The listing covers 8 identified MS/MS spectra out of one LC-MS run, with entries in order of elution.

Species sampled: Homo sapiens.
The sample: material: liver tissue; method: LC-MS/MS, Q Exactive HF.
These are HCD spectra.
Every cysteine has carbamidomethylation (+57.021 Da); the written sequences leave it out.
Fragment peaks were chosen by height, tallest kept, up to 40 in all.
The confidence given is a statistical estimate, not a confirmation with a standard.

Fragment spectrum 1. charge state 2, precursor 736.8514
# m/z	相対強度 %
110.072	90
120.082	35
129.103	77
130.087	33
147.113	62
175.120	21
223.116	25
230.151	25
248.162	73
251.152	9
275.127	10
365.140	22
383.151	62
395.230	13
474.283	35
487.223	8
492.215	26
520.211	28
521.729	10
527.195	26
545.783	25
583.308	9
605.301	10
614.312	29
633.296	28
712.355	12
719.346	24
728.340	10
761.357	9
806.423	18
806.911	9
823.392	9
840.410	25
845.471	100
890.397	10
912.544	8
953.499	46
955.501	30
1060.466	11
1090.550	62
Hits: {"MNHHLQETSFTK": "99%"}
Calculated mass: 1471.6878 Da; Explained intensity: 74%; Order not fixed by the main ion series: M1-N2, T8-S9
Fragment matches: 110.072 immonium H | 129.103 y1-H2O | 248.162 y2 | 1090.550 y9 | 147.113 y1 | 383.151 b3 | 953.499 y8 | 120.082 immonium F | 130.087 y1-NH3 | 614.312 y10(2+) | 520.211 b4 | 633.296 b5 | 492.215 a4 | 545.783 y9(2+) | 230.151 y2-H2O | 840.410 y7 | 365.140 b3-H2O | 395.230 y3 | 712.355 y6 | 1060.466 b9-H2O | 890.397 b7 | 275.127 internal HH | 728.340 prec-NH3(2+) | 605.301 y10-H2O(2+) | 823.392 y7-NH3 | 251.152 internal HL | 583.308 y5 | 761.357 b6 | 487.223 b8-H2O(2+)

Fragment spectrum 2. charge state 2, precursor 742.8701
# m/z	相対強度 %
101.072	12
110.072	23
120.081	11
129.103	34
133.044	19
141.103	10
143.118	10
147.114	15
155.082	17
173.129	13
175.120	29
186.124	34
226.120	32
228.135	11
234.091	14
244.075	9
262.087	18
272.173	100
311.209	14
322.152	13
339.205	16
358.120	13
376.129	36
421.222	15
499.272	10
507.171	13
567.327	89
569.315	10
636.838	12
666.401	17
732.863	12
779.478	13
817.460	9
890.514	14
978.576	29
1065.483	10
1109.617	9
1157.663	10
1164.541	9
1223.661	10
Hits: {"CTNMAQLVPSHVK": "99%"}
Calculated mass: 1483.7276 Da; Explained intensity: 52%; Source protein: Epoxide hydrolase 1 (EPHX1, P07099); Protein's organism: Homo sapiens; Order not fixed by the main ion series: C1-T2, A5-Q6, P9-V12
Fragment matches: 567.327 y5 | 376.129 b3 | 129.103 y1-H2O | 978.576 y9 | 110.072 immonium H | 133.044 a1 | 262.087 b2 | 666.401 y6 | 147.114 y1 | 421.222 internal VPSH | 234.091 a2 | 890.514 y8-NH3 | 779.478 y7 | 358.120 b3-H2O | 322.152 internal PSH | 507.171 b4 | 101.072 immonium Q | 1223.661 y11 | 244.075 b2-H2O | 1109.617 y10

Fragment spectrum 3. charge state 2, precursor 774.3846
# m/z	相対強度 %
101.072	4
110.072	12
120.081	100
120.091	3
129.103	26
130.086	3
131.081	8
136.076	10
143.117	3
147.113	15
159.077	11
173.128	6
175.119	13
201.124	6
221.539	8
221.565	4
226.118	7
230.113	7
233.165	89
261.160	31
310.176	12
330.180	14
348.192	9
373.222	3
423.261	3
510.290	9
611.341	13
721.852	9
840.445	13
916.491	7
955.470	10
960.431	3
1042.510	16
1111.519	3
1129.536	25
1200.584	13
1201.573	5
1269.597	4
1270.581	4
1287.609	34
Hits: {"FLSASSDTQTSLYK": "99%"}
Calculated mass: 1546.7515 Da; Explained intensity: 86%; Source protein: Hydroxymethylglutaryl-CoA synthase, mitochondrial (HMGCS2, P54868); Protein's organism: Homo sapiens; Order not fixed by the main ion series: F1-L2, T8-Q9
Fragment matches: 120.081 immonium F | 233.165 a2 | 1287.609 y12 | 261.160 b2 | 129.103 y1-H2O | 1129.536 y10 | 1042.510 y9 | 147.113 y1 | 330.180 b3-H2O | 1200.584 y11 | 840.445 y7 | 611.341 y5 | 310.176 y2 | 159.077 internal SA | 136.076 immonium Y | 955.470 y8 | 510.290 y4 | 348.192 b3 | 131.081 internal SA-CO | 230.113 internal TQ | 201.124 internal LS | 173.128 internal LS-CO | 1269.597 y12-H2O | 1270.581 y12-NH3 | 101.072 immonium Q | 1111.519 y10-H2O | 130.086 y1-NH3 | 423.261 y3

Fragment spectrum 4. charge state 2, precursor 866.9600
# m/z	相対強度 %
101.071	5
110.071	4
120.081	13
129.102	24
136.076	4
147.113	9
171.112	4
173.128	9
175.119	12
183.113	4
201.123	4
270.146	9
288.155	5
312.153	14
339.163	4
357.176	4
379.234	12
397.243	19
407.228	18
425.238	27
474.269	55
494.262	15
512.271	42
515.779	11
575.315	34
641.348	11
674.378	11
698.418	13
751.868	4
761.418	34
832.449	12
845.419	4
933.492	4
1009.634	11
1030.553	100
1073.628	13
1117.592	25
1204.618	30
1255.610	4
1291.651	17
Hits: {"QLSLSSSPTASVTPTTR": "99%"}
Calculated mass: 1731.9003 Da; Explained intensity: 72%; Source protein: Cytospin-A (SPECC1L, Q69YQ0); Protein's organism: Homo sapiens; Order not fixed by the main ion series: Q1-L4, P14-T16
Fragment matches: 1030.553 y10 | 474.269 y4 | 512.271 b5-NH3 | 575.315 y5 | 761.418 y7 | 1204.618 y12 | 425.238 b4-NH3 | 1117.592 y11 | 1291.651 y13 | 312.153 b3-NH3 | 832.449 y8 | 175.119 y1 | 674.378 y6 | 515.779 y10(2+) | 173.128 internal LS-CO | 270.146 internal PTA | 101.071 a1 | 288.155 internal SLS | 201.123 internal LS | 933.492 y9 | 183.113 internal LS-H2O | 357.176 internal SPTA

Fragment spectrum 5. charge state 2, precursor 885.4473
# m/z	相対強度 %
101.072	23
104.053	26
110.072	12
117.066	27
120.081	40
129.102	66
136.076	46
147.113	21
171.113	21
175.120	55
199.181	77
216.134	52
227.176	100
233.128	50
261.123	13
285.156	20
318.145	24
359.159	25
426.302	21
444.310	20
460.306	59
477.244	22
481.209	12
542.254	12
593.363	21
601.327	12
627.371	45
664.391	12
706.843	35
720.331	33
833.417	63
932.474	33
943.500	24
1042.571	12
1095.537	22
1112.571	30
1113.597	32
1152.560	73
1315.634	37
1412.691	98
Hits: {"LLMPYGYVLNESQSR": "99%"}
Calculated mass: 1768.8818 Da; Explained intensity: 59%; Source protein: Proteasome adapter and scaffold protein ECM29 (ECPAS, Q5VYK3); Protein's organism: Homo sapiens; Order not fixed by the main ion series: N10-E11, S12-S14
Fragment matches: 227.176 b2 | 1412.691 y12 | 199.181 a2 | 1152.560 y10 | 833.417 y7 | 175.120 y1 | 233.128 internal PY-CO | 136.076 immonium Y | 1315.634 y11 | 706.843 y12(2+) | 720.331 y6 | 932.474 y8 | 104.053 immonium M | 318.145 internal PYG | 101.072 immonium Q | 1095.537 y9 | 477.244 y4 | 261.123 internal PY | 481.209 internal PYGY

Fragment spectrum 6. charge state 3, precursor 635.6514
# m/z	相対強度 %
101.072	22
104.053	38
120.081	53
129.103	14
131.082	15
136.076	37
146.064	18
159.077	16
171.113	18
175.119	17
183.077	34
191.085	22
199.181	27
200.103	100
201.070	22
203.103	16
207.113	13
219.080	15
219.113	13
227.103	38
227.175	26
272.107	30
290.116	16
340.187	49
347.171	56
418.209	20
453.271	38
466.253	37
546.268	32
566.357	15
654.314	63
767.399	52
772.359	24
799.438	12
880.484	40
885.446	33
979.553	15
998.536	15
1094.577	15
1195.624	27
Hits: {"MSAYSGITDVIIGMPHRG": "99%"}
Calculated mass: 1903.9284 Da; Explained intensity: 37%; Source protein: 2-oxoadipate dehydrogenase complex component E1 (DHTKD1, Q96HY7); Protein's organism: Homo sapiens; Order not fixed by the main ion series: M1-S2, Y4-I7, G13-M14, P15-G18
Fragment matches: 654.314 y6 | 767.399 y7 | 880.484 y8 | 104.053 immonium M | 466.253 y4 | 136.076 immonium Y | 272.107 b3-H2O | 1195.624 y11 | 191.085 a2 | 201.070 b2-H2O | 290.116 b3 | 219.080 b2 | 1094.577 y10 | 979.553 y9

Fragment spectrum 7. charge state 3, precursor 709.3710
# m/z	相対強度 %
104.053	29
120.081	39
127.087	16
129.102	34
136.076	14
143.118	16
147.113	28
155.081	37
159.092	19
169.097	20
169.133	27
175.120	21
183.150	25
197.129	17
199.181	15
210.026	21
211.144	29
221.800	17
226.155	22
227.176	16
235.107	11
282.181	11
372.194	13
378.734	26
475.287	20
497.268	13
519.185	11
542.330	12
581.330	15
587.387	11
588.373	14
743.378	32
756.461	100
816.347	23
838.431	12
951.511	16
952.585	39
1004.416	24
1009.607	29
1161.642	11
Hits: {"VSGCDPSIMGIGPVPAISGALK": "90%"}
Calculated mass: 2125.0911 Da; Explained intensity: 57%; Source protein: 3-ketoacyl-CoA thiolase, mitochondrial (ACAA2, P42765); Protein's organism: Homo sapiens; Order not fixed by the main ion series: V1-D5, P6-I8, M9-G10, P13-V14, P15-A16, S18-L21
Fragment matches: 756.461 y8 | 952.585 y10 | 155.081 internal GP | 129.102 y1-H2O | 1009.607 y11 | 104.053 immonium M | 147.113 y1 | 169.133 internal PV-CO | 378.734 y8(2+) | 1004.416 b10 | 816.347 b8 | 475.287 y5 | 169.097 b2-H2O | 197.129 internal PV | 127.087 internal GP-CO | 588.373 y6 | 497.268 internal PAISGA | 282.181 internal PAI | 519.185 b5

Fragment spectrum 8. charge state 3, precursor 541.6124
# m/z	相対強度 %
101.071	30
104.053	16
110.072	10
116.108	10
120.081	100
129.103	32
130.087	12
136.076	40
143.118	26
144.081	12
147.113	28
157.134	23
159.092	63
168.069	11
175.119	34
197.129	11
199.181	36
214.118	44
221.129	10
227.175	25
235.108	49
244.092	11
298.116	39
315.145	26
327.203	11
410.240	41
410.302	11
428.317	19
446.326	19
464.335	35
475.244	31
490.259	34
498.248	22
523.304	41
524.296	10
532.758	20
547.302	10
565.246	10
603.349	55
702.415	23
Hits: {"FSMQAIDQVINSAAK": "90%"}
Calculated mass: 1621.8134 Da; Explained intensity: 37%; Source protein: Pyruvate dehydrogenase E1 component subunit beta, mitochondrial (PDHB, P11177); Protein's organism: Homo sapiens; Order not fixed by the main ion series: F1-S2, M3-A5, I6-Q8, N11-A14
Fragment matches: 120.081 immonium F | 603.349 y6 | 235.108 b2 | 490.259 y5 | 129.103 y1-H2O | 101.071 immonium Q | 147.113 y1 | 702.415 y7 | 104.053 immonium M | 130.087 y1-NH3 | 327.203 internal VIN | 565.246 b5